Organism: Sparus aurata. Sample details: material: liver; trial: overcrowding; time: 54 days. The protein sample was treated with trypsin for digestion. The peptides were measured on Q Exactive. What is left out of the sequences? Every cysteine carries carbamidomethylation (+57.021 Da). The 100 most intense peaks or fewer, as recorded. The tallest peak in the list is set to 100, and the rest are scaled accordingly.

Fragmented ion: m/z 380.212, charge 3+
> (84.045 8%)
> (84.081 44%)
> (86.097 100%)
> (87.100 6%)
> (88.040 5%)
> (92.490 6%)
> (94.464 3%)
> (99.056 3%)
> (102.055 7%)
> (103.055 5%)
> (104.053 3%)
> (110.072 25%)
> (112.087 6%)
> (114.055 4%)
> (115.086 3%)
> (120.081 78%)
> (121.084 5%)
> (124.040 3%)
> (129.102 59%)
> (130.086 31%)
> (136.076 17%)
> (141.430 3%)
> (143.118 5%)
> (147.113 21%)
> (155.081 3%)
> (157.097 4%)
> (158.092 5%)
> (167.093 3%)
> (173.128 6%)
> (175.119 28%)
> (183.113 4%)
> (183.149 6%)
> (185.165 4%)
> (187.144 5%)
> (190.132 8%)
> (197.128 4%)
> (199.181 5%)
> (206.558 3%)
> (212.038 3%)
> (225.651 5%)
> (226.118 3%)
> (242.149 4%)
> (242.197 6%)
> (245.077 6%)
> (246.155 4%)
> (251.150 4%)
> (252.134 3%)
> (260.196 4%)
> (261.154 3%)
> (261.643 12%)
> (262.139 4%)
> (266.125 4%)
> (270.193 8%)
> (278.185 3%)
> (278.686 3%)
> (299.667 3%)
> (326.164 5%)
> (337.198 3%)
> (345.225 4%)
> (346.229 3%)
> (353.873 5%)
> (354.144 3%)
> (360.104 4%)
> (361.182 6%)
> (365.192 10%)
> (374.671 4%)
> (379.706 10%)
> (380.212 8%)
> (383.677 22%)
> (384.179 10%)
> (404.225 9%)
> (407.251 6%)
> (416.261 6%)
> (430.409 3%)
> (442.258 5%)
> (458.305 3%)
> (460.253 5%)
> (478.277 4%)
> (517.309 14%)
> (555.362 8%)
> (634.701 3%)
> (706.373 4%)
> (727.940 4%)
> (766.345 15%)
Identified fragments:
| m/z | ion |
|---|---|
| 147.113 | y1+ |
| 260.196 | y2+ |
| 187.144 | y3++ |
| 270.193 | b2+ |
| 407.251 | b3+ |
| 261.643 | b4++ |
| 326.164 | b5++ |
| 766.345 | b6+ |
| 383.677 | b6++ |
| 129.102 | y1-H2O+ |
| 130.086 | y1-NH3+ |
| 374.671 | b6-H2O++ |
| 242.197 | a2+ |
| 380.212 | parent+++ |
| 360.104 | int DED |
| 84.045 | imm(E-H2O) |
| 84.081 | imm(K-NH3) |
| 86.097 | imm(L/I) |
| 88.040 | imm(D) |
| 102.055 | imm(E) |
| 110.072 | imm(H) |
| 112.087 | imm(R-NH3) |
| 87.100 | imm(L/I) 13C |
| 384.179 | b6++ 13C |
Best candidate: RLHDEDLLK [secure]
Modified residues: none; Intensity explained: 52%; Bond coverage: 7 of 8; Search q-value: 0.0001; Organism: Sparus aurata; Observed mass: 1137.614 Da; Order not fixed by the main ion series: R1-L2